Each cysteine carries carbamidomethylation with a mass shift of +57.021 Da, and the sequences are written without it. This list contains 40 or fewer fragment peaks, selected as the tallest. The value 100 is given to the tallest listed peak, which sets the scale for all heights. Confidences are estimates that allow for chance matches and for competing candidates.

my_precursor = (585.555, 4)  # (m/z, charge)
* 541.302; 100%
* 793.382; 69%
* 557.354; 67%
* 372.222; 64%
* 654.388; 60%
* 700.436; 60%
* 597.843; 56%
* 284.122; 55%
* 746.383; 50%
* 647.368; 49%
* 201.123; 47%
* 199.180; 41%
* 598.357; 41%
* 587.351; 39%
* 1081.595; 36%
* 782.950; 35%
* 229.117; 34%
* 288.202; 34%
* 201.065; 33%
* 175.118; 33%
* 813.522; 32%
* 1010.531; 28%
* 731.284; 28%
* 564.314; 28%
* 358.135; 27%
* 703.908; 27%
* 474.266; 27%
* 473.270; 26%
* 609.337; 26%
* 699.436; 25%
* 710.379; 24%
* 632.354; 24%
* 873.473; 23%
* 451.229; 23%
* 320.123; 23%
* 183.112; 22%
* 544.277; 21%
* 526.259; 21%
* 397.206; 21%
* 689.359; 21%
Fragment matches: 689.359 [y6], 873.473 [y8 +AI], 1010.531 [y9 +H], 647.368 [y12²⁺ +GLI], 703.908 [y13²⁺ +I], 782.950 [y15²⁺ +GT], 544.277 [b5], 372.222 [y3-H2O], 526.259 [b5-H2O]
Peptide: QTISNACGTIGLIHAIANNKDK 0.90
Modified residues: only the fixed ones
Theoretical neutral mass: 2338.2063 Da
Cleavages seen: 7 of 21
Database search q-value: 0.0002
Protein: Ubiquitin carboxyl-terminal hydrolase isozyme L3 (UCHL3, P15374)
Residues: 89-110
Organism: Homo sapiens
Neutral mass: 2338.191 Da
Residues the ladder does not order: Q1-N5, A6-C7, G8-T9, G11-I13, A15-I16, A17-K22

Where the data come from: Sampled organism(s): Homo sapiens. Label-free LC-MS/MS profiling of the normal human proteome across histologically normal tissues and organs collected at autopsy, combined with biological fluid data from healthy individuals. Tissues were pooled by tissue type and processed in duplicate; the runs here cover two brain regions. Conditions of this sample: material: frontal cortex; clinical group: normal. Proteins were subjected to digestion with trypsin. MS2 spectra: HCD, acquired on Q Exactive HF.